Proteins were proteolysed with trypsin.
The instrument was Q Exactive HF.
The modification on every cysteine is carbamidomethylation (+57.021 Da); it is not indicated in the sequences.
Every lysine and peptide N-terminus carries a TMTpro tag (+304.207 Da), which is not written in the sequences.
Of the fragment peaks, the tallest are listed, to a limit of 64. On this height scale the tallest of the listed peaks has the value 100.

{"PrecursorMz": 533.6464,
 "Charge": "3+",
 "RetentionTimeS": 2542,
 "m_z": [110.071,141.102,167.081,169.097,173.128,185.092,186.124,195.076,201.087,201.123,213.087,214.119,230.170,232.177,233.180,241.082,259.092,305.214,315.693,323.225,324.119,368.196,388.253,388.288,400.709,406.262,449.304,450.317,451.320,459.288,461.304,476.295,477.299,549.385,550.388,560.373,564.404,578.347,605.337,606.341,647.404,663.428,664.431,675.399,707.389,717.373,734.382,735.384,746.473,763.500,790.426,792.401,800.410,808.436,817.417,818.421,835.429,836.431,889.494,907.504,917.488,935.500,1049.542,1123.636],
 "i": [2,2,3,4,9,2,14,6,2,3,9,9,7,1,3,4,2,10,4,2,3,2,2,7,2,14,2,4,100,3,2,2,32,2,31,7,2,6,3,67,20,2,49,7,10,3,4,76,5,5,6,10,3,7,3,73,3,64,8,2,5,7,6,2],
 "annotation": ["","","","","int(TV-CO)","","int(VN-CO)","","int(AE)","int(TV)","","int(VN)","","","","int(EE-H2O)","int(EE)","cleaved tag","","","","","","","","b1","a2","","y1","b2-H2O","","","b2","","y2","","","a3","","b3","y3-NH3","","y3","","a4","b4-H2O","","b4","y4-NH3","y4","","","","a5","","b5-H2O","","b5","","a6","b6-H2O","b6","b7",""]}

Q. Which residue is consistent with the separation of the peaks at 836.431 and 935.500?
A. Subtraction gives 99.069, which matches the residue mass of valine (V) (99.068).

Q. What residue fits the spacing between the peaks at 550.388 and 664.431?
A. Taking the difference yields 114.043, in agreement with asparagine (N), residue mass 114.043.

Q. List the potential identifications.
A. TAEETVNVK, secure

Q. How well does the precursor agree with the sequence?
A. Calculation gives m/z 533.6464, hence an error of +0.1 ppm.

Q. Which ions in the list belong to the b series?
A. b1, b2, b3, b4, b5, b6 and b7.